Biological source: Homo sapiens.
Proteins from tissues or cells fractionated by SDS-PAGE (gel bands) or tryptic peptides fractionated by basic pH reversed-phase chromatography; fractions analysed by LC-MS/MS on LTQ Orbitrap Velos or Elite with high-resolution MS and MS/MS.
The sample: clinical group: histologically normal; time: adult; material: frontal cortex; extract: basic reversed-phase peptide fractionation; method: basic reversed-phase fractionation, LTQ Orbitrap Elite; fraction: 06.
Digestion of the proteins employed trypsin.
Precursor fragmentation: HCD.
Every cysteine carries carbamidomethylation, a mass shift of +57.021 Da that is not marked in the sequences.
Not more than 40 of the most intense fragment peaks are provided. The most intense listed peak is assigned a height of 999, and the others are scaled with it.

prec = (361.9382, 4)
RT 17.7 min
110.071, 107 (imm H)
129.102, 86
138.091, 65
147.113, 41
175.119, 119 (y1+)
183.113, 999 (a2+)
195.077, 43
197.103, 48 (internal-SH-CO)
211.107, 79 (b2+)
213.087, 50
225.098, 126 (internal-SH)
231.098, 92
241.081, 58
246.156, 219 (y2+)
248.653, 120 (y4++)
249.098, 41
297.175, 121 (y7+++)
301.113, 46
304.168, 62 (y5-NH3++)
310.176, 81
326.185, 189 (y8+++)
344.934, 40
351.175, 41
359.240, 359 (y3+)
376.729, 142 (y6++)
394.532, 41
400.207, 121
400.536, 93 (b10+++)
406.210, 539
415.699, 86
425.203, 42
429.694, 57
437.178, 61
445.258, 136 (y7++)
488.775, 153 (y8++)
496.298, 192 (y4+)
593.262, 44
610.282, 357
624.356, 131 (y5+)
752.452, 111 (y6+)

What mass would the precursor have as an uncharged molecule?
From (m/z − 1.00728) × 4 we get 1443.724 Da.

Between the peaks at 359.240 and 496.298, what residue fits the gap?
The gap equals 137.058 and corresponds to histidine (H), which has a residue mass of 137.059.

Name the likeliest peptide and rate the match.
(pyro)-QVEESHKQHLAR [99%]

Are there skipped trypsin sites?
Yes; the enzyme missed 1, after K7.